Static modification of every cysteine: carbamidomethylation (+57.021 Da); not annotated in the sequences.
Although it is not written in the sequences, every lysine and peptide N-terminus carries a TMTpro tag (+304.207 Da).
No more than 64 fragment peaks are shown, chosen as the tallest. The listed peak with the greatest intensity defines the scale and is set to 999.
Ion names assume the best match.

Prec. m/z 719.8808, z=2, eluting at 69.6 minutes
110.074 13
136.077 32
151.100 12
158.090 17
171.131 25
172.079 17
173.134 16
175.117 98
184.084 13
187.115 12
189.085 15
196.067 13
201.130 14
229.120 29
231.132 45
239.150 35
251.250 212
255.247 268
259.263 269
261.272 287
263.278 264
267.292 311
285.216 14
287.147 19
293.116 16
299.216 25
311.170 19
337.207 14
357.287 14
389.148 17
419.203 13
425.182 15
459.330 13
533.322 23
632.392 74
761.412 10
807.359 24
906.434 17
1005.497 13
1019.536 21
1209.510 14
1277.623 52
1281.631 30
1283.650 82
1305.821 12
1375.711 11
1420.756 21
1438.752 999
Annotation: 175.12 y1 +R, 807.36 y6, 906.43 y7 +V, 1005.50 y8 +V, 533.32 b2 +EV, 632.39 b3 +V, 158.09 y1-NH3, 1438.75 p, 136.08 immonium Y
Sequence: EVVPYEENR [90%]
PTMs: only the fixed ones | Elemental formula: C57[13C]7H100N14[15N]2O21 | Theoretical neutral mass: 1437.7424 Da | Neutral mass: 1437.747 Da | Residues the ladder does not order: P4-N8

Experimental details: The origin of the sample is Cricetulus griseus. Experimental condition: run type: fraction series; strain: CHO-K1 GS; material: cells; extract: tryptic peptides, high pH reversed-phase fraction; fraction: fraction 1. The peptides result from digestion with trypsin. The peptides were measured on timsTOF Pro.